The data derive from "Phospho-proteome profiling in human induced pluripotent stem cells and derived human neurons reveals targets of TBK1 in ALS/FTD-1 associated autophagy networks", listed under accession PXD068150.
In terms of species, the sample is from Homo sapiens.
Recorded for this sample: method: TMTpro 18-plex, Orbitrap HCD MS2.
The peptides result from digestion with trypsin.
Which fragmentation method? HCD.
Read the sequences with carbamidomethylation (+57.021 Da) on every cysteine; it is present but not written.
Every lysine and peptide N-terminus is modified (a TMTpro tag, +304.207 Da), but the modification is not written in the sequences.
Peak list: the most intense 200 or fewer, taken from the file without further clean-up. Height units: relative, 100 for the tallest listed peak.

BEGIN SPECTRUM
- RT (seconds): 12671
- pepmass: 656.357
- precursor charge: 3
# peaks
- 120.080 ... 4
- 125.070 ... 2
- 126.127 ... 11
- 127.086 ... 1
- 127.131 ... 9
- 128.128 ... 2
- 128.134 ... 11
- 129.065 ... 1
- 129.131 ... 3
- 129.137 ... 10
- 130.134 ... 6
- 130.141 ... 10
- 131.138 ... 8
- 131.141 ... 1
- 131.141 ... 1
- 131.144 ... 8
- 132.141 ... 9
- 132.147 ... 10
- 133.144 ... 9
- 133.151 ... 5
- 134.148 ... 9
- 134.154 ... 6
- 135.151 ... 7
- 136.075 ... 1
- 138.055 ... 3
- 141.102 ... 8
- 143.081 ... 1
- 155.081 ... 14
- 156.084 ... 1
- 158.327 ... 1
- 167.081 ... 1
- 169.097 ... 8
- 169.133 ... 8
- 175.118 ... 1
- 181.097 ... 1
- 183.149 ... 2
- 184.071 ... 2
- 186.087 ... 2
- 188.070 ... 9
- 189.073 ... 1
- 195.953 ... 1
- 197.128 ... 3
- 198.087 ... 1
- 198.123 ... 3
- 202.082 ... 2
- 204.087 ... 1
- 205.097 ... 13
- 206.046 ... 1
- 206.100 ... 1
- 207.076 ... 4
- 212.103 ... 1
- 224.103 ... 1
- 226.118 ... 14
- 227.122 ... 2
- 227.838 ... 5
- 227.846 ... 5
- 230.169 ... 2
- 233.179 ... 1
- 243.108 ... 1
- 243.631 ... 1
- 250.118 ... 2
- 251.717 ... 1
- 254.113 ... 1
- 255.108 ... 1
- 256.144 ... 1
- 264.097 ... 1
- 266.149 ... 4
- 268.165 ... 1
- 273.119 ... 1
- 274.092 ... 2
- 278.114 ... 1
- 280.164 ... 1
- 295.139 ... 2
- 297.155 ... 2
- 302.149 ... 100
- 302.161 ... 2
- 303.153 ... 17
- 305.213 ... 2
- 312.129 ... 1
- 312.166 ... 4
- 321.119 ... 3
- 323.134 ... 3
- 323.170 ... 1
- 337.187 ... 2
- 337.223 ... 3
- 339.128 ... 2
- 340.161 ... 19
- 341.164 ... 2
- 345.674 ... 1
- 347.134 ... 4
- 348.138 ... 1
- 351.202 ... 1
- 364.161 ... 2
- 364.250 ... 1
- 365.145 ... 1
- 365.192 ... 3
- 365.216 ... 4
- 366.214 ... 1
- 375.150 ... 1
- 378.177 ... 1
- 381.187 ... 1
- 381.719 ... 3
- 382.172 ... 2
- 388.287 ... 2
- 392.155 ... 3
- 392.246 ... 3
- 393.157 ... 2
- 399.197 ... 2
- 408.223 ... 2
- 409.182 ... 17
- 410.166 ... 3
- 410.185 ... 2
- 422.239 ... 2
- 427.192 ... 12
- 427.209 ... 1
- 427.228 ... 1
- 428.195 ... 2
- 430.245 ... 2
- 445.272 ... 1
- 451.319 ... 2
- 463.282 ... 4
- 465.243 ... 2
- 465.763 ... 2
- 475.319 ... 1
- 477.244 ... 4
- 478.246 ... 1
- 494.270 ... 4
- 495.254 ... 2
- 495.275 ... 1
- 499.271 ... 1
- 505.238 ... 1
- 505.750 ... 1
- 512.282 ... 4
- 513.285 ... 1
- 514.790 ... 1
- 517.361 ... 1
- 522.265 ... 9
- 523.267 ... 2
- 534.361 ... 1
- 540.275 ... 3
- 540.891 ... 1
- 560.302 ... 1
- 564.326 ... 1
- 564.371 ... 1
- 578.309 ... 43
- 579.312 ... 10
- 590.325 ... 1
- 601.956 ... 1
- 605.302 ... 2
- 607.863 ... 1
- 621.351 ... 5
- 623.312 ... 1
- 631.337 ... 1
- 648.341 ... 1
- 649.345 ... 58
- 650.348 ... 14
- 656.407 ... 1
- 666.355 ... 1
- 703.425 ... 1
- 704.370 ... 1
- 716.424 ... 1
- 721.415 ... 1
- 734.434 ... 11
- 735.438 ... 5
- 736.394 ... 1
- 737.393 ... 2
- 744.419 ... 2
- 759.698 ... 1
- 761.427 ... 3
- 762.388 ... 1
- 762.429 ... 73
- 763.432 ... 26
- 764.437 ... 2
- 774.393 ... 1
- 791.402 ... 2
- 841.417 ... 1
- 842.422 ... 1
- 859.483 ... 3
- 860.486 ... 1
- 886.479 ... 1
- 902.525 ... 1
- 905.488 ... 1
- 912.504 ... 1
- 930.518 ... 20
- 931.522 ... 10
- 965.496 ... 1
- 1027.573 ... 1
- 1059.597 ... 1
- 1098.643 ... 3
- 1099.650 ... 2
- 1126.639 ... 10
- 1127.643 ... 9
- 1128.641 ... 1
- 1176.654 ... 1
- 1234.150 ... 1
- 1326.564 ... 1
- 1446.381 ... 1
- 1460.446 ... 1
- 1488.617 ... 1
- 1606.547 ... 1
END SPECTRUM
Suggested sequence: SADALPAPVPGANSIPW (99%)
Chemical formula: C84[13C]7H140N20[15N]2O26
Theoretical neutral mass: 1966.0485 Da
Share of listed intensity explained: 77%
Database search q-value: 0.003
Annotation:
  302.149 y2
  762.429 b5
  649.345 b4
  578.309 b3
  763.432 b5 13C
  930.518 b7
  340.161 internal PGAN
  303.153 y2 13C
  226.118 internal PGA
  650.348 b4 13C
  155.081 internal PG
  205.097 y1
  427.192 internal PGANS
  128.134 reporter
  126.127 reporter
  734.434 a5
  1126.639 b9
  931.522 b7 13C
  132.147 reporter
  129.137 reporter
  130.141 reporter
  579.312 b3 13C
  134.148 reporter
  127.131 reporter
  132.141 reporter
  1127.643 b9 13C
  133.144 reporter
  131.138 reporter
  169.133 internal PV-CO
  169.097 internal PA
  131.144 reporter
  141.102 internal PA-CO
  135.151 reporter
  130.134 reporter
  134.154 reporter
  621.351 a4
  133.151 reporter
  735.438 a5 13C
  266.149 internal PAP
  463.282 b2
  365.216 internal PAPV
  392.246 b1
  540.275 internal PGANSI
  859.483 b6
  129.131 reporter
  197.128 internal PV
  1098.643 a9
  128.128 reporter
  744.419 b5-H2O
  202.082 internal NS
  305.213 tag ion
  428.195 internal PGANS 13C
  1099.650 a9 13C
  227.122 internal PGA 13C
  184.071 internal NS-H2O
  186.087 internal AN
  341.164 internal PGAN 13C
  422.239 internal PVPGA
  764.437 b5 13C2
  902.525 a7
  127.086 internal PG-CO
  129.065 internal GA
  841.417 y8
  1128.641 b9 13C2
  860.486 b6 13C
  255.108 internal ANS-H2O
  206.100 y1 13C
  131.141 reporter
  273.119 internal ANS
  842.422 y8 13C
  364.250 a1
  156.084 internal PG 13C
  131.141 reporter
  445.272 b2-H2O
  560.302 b3-H2O
  912.504 b7-H2O
  351.202 internal PVPG
  1027.573 b8
  631.337 b4-H2O
  243.108 internal GAN
  268.165 internal APV